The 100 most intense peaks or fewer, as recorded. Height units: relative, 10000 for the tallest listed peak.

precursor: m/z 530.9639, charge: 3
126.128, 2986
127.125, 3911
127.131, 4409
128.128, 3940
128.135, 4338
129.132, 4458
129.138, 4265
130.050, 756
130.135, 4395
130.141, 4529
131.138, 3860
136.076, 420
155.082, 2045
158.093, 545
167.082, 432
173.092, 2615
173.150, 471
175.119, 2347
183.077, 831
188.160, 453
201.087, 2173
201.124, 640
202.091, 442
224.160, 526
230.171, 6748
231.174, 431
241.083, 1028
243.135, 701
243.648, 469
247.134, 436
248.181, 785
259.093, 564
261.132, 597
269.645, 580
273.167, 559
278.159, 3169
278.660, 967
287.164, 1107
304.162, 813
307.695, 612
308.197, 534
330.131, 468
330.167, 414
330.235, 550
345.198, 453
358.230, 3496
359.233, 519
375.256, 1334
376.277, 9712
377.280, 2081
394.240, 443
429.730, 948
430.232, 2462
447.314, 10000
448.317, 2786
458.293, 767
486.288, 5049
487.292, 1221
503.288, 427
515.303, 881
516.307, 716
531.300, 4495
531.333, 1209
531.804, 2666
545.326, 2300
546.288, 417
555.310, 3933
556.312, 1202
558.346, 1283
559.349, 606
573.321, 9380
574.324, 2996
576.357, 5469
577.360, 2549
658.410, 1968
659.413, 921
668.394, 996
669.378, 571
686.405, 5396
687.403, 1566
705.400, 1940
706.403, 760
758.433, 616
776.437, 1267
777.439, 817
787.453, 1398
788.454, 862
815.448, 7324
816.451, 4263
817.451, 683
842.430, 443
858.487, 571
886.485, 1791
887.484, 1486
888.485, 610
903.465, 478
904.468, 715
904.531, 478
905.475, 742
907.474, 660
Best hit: [TMT6plex]-QQSLEAEEAK[TMT6plex] - 99%
Molecular formula: C62[13C]8H117N15[15N]2O24
Theoretical neutral mass: 1589.8666 Da
Cleavages seen: 9 of 9
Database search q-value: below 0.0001
Species: Mus musculus
Neutral mass: 1589.870 Da
Order not shown by the fragments: none
Explained peaks: {"126.128": "reporter ion", "127.125": "reporter ion", "127.131": "reporter ion", "128.128": "reporter ion", "128.135": "reporter ion", "129.132": "reporter ion", "129.138": "reporter ion", "130.135": "reporter ion", "130.141": "reporter ion", "131.138": "reporter ion", "173.092": "int(EA-CO)", "183.077": "int(EA-H2O)", "201.087": "int(EA)", "201.124": "int(SL)", "202.091": "int(EA) M+1", "224.160": "y2++", "230.171": "tag ion", "231.174": "tag ion M+1", "241.083": "int(EE-H2O)", "243.135": "int(LE)", "259.093": "int(EE)", "330.131": "int(EAE)", "330.167": "int(SLE)", "330.235": "a1+", "358.230": "b1+", "359.233": "b1+ M+1", "376.277": "y1+", "377.280": "y1+ M+1", "447.314": "y2+", "448.317": "y2+ M+1", "458.293": "a2+", "486.288": "b2+", "487.292": "b2+ M+1", "545.326": "a3+", "555.310": "b3-H2O+", "556.312": "b3-H2O+ M+1", "558.346": "y3-H2O+", "559.349": "y3-H2O+ M+1", "573.321": "b3+", "574.324": "b3+ M+1", "576.357": "y3+", "577.360": "y3+ M+1", "658.410": "a4+", "659.413": "a4+ M+1", "668.394": "b4-H2O+", "669.378": "b4-NH3+", "686.405": "b4+", "687.403": "b4+ M+1", "705.400": "y4+", "706.403": "y4+ M+1", "758.433": "y5-H2O+", "776.437": "y5+", "777.439": "y5+ M+1", "787.453": "a5+", "788.454": "a5+ M+1", "815.448": "b5+", "816.451": "b5+ M+1", "817.451": "b5+ M+2", "858.487": "a6+", "886.485": "b6+", "887.484": "b6+ M+1", "888.485": "b6+ M+2", "905.475": "y6+"}

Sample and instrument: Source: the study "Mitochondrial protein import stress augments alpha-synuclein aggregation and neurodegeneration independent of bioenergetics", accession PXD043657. The material is from Mus musculus. Sample details: material: spinal cord, Triton X-100 insoluble fraction; extract: 0.5% Triton X-100 insoluble fraction. Digestion was done with trypsin. The mass spectrometer was Orbitrap Fusion Lumos.